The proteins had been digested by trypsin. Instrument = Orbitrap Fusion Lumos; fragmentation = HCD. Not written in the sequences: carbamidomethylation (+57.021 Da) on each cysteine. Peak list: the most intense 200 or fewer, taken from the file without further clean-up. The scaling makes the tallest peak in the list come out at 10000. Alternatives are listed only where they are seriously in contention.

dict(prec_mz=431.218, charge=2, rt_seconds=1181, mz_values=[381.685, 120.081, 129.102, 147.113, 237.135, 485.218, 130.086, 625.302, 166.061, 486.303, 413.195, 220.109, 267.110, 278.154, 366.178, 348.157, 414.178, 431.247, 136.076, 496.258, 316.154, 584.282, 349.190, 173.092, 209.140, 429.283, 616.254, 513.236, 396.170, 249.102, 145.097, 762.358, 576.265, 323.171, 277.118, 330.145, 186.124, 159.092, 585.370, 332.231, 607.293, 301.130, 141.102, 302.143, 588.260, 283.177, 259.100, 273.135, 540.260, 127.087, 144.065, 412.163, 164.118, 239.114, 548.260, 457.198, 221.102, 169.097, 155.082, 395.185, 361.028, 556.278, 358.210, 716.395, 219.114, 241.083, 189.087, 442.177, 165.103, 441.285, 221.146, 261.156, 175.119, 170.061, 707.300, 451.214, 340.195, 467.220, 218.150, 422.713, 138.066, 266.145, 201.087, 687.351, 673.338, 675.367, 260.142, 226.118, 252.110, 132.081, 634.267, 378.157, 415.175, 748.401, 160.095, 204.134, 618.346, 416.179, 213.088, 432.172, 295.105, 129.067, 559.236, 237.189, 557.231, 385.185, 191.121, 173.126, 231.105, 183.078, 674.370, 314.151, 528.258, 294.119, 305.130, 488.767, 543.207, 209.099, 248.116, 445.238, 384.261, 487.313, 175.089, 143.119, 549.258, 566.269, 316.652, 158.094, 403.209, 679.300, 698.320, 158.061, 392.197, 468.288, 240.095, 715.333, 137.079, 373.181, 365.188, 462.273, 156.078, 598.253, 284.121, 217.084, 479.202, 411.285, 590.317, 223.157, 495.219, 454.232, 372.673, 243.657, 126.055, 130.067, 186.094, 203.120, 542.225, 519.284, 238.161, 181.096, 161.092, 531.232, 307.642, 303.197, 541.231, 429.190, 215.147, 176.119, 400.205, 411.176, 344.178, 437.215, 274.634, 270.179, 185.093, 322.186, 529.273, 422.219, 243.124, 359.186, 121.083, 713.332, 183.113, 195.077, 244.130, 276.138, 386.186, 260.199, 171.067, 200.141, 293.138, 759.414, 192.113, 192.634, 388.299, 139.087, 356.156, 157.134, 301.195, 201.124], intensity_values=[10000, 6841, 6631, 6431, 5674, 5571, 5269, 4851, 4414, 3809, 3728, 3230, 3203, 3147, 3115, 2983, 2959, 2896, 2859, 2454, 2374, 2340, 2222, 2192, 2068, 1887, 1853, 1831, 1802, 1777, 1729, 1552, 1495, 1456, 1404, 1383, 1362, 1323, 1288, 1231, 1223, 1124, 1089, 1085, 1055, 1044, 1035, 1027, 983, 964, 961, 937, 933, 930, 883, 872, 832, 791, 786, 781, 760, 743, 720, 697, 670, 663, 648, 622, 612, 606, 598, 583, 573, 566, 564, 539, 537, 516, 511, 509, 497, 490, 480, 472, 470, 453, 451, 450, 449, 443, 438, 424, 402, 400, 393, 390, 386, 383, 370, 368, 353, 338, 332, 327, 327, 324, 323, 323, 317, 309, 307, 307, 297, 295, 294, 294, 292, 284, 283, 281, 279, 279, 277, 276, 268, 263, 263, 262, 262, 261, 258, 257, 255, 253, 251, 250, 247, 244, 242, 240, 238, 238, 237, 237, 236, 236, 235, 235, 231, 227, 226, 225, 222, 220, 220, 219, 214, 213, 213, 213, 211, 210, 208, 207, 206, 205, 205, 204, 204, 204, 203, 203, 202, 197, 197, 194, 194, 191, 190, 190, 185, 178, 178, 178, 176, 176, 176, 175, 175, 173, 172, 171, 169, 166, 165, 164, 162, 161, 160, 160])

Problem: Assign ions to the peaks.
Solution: y1 at 147.11; y2 at 278.15; y3 at 349.19; y4 at 496.26; y5 at 625.30; y6 at 762.36; y6++ at 381.69; b2 at 237.14; b3 at 366.18; b5 at 584.28; y1-H2O at 129.10; y1-NH3 at 130.09; y2-H2O at 260.14; y5-H2O at 607.29; b5-H2O at 566.27; a2 at 209.14; internal EFA-H2O at 330.15; internal EFA at 348.16; internal HEF-H2O at 396.17; internal HEF at 414.18; internal HEFA at 485.22; imm. F at 120.08; imm. F 13C at 121.08

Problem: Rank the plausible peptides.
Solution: VHEFAMK [99%]

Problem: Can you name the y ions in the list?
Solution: y1, y2, y3, y4, y5 and y6.